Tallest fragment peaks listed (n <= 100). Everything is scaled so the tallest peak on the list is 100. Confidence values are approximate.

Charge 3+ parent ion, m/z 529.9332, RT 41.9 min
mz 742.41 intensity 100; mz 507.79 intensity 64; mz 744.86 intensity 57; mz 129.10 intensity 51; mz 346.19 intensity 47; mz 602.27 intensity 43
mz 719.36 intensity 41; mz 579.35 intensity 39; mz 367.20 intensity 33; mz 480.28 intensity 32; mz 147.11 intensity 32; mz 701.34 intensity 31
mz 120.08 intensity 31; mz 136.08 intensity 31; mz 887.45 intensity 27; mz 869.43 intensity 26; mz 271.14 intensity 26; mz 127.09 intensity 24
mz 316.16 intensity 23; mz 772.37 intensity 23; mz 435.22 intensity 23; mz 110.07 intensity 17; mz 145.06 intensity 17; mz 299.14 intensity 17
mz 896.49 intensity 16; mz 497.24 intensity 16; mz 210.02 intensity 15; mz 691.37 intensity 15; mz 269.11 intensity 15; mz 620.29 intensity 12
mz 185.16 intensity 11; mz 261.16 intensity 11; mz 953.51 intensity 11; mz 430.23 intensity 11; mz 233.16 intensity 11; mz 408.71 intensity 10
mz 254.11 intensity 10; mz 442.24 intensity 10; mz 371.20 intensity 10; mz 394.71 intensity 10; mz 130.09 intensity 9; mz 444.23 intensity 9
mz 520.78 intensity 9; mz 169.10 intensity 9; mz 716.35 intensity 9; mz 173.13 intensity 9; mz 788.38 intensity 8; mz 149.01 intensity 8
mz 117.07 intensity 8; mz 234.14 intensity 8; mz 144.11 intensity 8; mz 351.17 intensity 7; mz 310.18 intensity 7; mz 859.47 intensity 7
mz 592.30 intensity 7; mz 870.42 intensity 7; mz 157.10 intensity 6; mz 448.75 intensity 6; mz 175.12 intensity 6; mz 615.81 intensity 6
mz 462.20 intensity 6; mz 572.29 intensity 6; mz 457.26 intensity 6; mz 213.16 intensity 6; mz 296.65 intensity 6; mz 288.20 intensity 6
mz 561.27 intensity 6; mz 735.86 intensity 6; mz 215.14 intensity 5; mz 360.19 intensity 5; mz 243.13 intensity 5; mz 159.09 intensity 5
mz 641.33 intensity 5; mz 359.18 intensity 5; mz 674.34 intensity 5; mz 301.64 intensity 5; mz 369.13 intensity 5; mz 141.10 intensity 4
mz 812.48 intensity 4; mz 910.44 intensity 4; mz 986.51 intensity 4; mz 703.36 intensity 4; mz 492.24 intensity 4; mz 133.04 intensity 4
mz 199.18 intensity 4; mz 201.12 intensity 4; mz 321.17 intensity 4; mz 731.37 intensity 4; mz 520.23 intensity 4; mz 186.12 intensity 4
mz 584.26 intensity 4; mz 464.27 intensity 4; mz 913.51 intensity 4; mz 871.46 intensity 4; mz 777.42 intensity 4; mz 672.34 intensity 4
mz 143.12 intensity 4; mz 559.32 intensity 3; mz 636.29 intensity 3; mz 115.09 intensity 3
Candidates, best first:
- VGGRW(ox)FPAVC(cam)AHSK | 70%
- another sequence or form | 30%
Measured neutral mass: 1586.778 Da
Peak labels:
- H immonium, 110.07
- F immonium, 120.08
- a2, 129.10
- y1-NH3, 130.09
- C(cam) immonium, 133.04
- y1, 147.11
- b2, 157.10
- W immonium, 159.09
- a3, 186.12
- y2, 234.14
- y5^2, 301.64
- y6^2, 351.17
- b6^2, 360.19
- C(cam)AH internal, 369.13
- y3, 371.20
- b7^2, 408.71
- y8^2, 435.22
- y4, 442.24
- b8^2, 444.23
- b5, 572.29
- y5-H2O, 584.26
- y5, 602.27
- PAVC(cam)AH internal, 636.29
- a6, 691.37
- y6, 701.34
- y12^2, 716.35
- b6, 719.36
- y13-H2O^2, 735.86
- y13^2, 744.86
- y7, 772.37
- y8, 869.43
- b8-NH3, 870.42
- b8, 887.45
- b9, 986.51

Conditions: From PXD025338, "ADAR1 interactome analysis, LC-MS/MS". In terms of species, the sample is from Homo sapiens. Proteins were subjected to digestion with trypsin. For these measurements the instrument was Q Exactive and fragmentation was done by HCD.